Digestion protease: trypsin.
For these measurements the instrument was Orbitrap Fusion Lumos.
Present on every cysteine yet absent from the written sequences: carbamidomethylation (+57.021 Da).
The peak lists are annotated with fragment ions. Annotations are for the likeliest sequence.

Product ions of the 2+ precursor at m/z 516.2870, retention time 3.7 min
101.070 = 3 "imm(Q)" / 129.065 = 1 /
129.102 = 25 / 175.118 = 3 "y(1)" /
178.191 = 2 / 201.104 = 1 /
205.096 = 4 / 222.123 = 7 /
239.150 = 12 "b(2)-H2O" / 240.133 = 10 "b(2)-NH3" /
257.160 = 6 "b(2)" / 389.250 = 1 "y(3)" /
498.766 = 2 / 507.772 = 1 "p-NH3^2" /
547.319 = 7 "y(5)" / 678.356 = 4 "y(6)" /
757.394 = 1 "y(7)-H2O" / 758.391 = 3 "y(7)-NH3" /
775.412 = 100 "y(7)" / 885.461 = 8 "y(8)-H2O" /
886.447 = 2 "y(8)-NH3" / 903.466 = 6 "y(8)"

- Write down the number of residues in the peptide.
  It has 9 residues.

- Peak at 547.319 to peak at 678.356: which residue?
  Taking the difference yields 131.037, in agreement with methionine (M), residue mass 131.040.

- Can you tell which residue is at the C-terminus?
  Arginine, symbol R.

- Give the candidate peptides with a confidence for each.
  KQPMSATLR (very strong)